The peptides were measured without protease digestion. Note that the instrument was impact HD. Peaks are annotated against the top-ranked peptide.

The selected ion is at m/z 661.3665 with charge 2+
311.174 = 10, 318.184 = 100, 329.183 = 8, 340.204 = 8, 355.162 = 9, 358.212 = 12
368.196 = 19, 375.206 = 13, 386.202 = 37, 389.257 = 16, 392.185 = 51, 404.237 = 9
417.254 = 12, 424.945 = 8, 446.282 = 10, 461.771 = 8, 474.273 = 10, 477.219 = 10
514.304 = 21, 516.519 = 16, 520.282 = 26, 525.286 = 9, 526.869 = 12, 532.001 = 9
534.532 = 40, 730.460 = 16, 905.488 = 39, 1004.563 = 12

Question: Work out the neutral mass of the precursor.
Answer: Multiplying (m/z − 1.00728) by 2 gives a neutral mass of 1320.718 Da.

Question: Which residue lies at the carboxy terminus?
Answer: F (phenylalanine).

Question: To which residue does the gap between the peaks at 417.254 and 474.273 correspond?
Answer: The gap amounts to 57.019; the matching residue is glycine (G) at residue mass 57.021.

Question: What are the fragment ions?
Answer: {"y3+ +PEF": 392.185, "y4+ +K": 520.282, "y9+": 905.488, "b3+ +GFL": 318.184, "b4+ +V": 417.254, "b5+ +G": 474.273, "b11++": 514.304, "a4+": 389.257, "a5+": 446.282, "internal GASL": 329.183}

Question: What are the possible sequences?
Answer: GFLVGGASLKPEF (confidence 0.99)

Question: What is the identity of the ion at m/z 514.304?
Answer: The annotation at m/z 514.304 is b11++, which stands for the first 11 residues (GFLVGGASLKP), charge 2+.

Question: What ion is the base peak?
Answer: m/z 318.184, ion b3+, the first 3 residues (GFL), charge 1+.

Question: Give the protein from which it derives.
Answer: Triosephosphate isomerase (Cadr_000029358, A0A5N4C6L9), residues 266 to 278.